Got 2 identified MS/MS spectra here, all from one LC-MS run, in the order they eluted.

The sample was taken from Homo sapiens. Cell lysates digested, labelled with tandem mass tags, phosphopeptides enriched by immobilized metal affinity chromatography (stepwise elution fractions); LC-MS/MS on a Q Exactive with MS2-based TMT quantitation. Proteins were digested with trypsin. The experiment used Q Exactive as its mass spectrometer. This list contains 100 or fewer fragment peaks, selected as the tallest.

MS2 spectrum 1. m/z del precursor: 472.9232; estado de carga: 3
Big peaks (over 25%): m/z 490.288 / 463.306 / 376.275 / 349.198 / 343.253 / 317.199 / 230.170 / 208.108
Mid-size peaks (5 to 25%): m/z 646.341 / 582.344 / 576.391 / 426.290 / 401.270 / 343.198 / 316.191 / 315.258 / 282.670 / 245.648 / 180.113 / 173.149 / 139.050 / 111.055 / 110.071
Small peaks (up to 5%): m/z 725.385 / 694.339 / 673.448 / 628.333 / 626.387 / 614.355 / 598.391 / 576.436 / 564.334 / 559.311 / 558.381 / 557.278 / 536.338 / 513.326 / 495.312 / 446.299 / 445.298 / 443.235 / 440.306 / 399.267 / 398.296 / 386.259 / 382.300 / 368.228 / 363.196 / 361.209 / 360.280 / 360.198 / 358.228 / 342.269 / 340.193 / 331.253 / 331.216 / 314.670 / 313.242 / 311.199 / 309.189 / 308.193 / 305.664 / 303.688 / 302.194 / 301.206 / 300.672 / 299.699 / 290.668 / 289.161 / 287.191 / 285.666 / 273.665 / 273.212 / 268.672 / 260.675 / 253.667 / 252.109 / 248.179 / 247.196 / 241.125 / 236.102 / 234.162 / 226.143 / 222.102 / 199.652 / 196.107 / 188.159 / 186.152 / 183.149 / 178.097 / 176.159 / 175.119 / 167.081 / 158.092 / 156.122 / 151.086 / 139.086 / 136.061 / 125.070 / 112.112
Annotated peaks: y2+ = 463.306, whole tag = 230.170, b1+ = 343.253, b2+ = 490.288, y1+ = 376.275, y3+ = 576.391, b2-CH4SO+ = 426.290, a1+ = 315.258, b4-H3PO4+ = 646.341, y3-H2O+ = 558.381, y2-H2O+ = 445.298, b3-H2O+ = 559.311, b3-CH4SO+ = 513.326, y4+ = 673.448
Putative peptide: [+229.1629]-IM[+15.9949]SS[+79.9663]PLSK[+229.1629]
Certainty: probable
Alternatives: [+229.1629]-IM[+15.9949]S[+79.9663]SPLSK[+229.1629], unlikely
Localization is not certain.

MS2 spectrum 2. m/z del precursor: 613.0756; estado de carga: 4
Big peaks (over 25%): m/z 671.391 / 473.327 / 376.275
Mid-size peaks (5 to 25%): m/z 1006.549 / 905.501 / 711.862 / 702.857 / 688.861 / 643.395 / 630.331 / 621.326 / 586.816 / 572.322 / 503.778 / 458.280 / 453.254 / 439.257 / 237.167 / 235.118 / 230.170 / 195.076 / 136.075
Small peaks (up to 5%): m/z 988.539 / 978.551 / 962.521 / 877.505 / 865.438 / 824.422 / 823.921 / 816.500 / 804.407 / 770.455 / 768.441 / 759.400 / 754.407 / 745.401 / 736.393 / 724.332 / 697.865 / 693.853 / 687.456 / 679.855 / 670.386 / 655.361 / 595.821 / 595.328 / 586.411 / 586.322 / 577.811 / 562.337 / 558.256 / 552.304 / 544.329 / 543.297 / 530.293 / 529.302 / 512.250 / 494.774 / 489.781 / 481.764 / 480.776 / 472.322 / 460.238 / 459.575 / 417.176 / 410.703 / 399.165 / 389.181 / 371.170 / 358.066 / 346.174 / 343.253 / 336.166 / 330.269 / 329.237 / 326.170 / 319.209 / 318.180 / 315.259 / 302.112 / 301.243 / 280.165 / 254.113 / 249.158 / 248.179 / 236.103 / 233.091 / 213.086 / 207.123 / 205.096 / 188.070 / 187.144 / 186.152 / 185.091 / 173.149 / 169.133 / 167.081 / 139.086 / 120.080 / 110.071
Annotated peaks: y2+ = 473.327, b4+ = 671.391, y1+ = 376.275, b3+ = 572.322, whole tag = 230.170, y2++ = 237.167, b7++ = 503.778, b6++ = 453.254, a4+ = 643.395, b2+ = 458.280, b6+ = 905.501, b7+ = 1006.549, b10-H3PO4++ = 630.331, b11-H3PO4++ = 711.862, Imm-Y = 136.075, PH internal = 235.118, b9-H3PO4++ = 586.816, a3+ = 544.329, PH-CO internal = 207.123, b1+ = 343.253, b8++ = 552.304, b7-H2O++ = 494.774, y4+ = 687.456, a6+ = 877.505, a7+ = 978.551, PHT internal = 336.166, b8-H2O++ = 543.297, b7-H2O+ = 988.539, Imm-H = 110.071, y3+ = 586.411, b5+ = 768.441, a1+ = 315.259, y5+ = 816.500
Putative peptide: [+229.1629]-LDNVPHTPS[+79.9663]SYIETLPK[+229.1629]
Certainty: probable
Alternatives: [+229.1629]-LDNVPHTPSS[+79.9663]YIETLPK[+229.1629], unlikely
Localization is not certain.